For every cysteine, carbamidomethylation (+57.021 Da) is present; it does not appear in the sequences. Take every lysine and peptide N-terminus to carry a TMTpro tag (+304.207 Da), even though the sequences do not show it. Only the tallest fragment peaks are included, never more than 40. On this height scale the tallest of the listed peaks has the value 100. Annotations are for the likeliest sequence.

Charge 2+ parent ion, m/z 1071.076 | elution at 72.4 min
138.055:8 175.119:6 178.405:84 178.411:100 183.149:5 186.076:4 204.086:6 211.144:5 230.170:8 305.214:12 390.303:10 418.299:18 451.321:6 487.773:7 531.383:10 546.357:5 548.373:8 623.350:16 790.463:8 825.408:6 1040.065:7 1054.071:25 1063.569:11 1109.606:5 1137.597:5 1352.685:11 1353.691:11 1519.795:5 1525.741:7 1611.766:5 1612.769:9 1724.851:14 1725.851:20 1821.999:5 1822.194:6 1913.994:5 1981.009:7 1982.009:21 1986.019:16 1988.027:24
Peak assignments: y1 +R at 175.119; y5 at 623.350; y7 +SD at 825.408; b1 +I at 418.299; b2 +L at 531.383; b5 +SGD at 790.463; a1 at 390.303; tag ion at 305.214
Leading candidate: ILSGDVNLAESDLAYTR - good
PTMs: only the fixed ones | Chemical formula: C87[13C]7H154N22[15N]2O32 | Theoretical neutral mass: 2140.1337 Da | From protein: Spermine synthase (SMS, P52788) | Location: 163-179 | Protein's organism: Homo sapiens | Neutral mass: 2140.137 Da | Peptide ends: one end was not made by the enzyme | Stretches of unproven order: S3-D5, V6-E10, S11-D12, L13-T16

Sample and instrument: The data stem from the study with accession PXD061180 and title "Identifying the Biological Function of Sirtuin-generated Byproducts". Biological source: Homo sapiens. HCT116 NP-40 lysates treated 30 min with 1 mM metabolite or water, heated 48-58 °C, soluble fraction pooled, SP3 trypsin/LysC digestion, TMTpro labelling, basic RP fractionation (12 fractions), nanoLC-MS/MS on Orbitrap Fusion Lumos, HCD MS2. Recorded for this sample: strain: HCT116; material: cell lysate; extract: soluble fraction after 48-58 °C heat gradient; multiplexed treatments: water control, O-acetyl-ADP-ribose, ADP-ribose, nicotinamide, NAD, AMP (1 mM each). enzyme=trypsin. Instrument and fragmentation method: Orbitrap Fusion Lumos, HCD.